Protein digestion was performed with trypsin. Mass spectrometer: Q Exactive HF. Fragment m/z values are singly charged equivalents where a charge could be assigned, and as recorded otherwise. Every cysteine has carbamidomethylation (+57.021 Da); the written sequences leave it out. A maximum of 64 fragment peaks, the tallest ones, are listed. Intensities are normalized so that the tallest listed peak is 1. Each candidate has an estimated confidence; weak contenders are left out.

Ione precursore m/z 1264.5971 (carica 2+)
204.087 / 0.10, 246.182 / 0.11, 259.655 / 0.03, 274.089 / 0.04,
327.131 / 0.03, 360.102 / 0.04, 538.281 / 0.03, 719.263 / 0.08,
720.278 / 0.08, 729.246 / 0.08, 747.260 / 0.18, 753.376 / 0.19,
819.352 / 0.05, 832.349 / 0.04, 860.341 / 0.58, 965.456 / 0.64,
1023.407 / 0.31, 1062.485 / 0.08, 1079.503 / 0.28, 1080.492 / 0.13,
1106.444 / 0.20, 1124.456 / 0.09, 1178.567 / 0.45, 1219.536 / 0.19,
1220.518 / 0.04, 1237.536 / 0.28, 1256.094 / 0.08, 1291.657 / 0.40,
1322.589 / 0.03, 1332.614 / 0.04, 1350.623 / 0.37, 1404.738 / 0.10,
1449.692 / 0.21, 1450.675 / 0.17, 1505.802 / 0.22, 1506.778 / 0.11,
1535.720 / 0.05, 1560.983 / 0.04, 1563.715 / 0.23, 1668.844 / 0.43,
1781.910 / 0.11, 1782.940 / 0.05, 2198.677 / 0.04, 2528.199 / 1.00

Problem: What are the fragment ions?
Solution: 246.18 = y2 | 538.28 = y4 | 753.38 = y6 | 965.46 = y8 | 1079.50 = y9 | 1178.57 = y10 | 1291.66 = y11 | 1404.74 = y12 | 1505.80 = y13 | 1668.84 = y14 | 1781.91 = y15 | 360.10 = b3 | 747.26 = b6 | 860.34 = b7 | 1023.41 = b8 | 1124.46 = b9 | 1237.54 = b10 | 1350.62 = b11 | 1449.69 = b12 | 1563.72 = b13 | 1062.49 = y9-NH3 | 729.25 = b6-H2O | 1106.44 = b9-H2O | 1219.54 = b10-H2O | 1332.61 = b11-H2O | 719.26 = a6 | 832.35 = a7 | 1256.09 = parent-NH3^2 | 327.13 = internal-NPD

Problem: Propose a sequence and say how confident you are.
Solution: DDEYSHLYTLIVNPDNTYEVK (99%)

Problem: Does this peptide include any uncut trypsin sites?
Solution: No site was missed.

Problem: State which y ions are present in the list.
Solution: y2, y4, y6, y8, y9, y10, y11, y12, y13, y14 and y15.